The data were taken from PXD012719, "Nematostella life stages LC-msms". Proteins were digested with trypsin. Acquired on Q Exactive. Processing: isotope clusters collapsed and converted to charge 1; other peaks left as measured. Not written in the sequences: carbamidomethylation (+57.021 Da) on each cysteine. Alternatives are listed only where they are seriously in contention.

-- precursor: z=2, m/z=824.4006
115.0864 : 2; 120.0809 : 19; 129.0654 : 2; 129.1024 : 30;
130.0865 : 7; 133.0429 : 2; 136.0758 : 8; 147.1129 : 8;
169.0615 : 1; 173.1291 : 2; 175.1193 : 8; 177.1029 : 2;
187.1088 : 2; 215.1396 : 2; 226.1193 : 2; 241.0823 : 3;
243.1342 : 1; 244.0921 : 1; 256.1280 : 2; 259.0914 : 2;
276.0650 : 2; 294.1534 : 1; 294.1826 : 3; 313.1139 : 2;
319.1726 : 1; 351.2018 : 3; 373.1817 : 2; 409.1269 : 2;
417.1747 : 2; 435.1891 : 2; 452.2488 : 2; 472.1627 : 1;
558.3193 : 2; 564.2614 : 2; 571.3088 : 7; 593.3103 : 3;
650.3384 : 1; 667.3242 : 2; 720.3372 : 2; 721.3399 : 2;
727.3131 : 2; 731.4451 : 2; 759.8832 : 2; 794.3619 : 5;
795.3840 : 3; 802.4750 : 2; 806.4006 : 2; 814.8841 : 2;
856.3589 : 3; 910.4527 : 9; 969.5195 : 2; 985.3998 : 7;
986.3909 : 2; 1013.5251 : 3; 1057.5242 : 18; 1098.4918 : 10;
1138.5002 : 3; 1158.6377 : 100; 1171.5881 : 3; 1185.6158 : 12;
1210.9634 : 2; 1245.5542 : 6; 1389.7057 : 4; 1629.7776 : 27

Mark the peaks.
F immonium = 120.0809, y1-18 = 129.1024, y1-17 = 130.0865, y1 = 147.1129, b2-18 = 241.0823, b2 = 259.0914, y2 = 294.1826, y3 = 351.2018, y4 = 452.2488, y10(2+) = 593.3103, b6-18 = 720.3372, y13(2+) = 759.8832, y8 = 910.4527, y9 = 1057.5242, y10 = 1185.6158, y12 = 1389.7057

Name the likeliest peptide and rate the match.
{"EEGFKFDETLTGFK": "high, 99%"}

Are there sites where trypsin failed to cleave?
1 missed, following K5.

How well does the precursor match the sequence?
Error in ppm: +2.3 (calculated m/z 824.3987).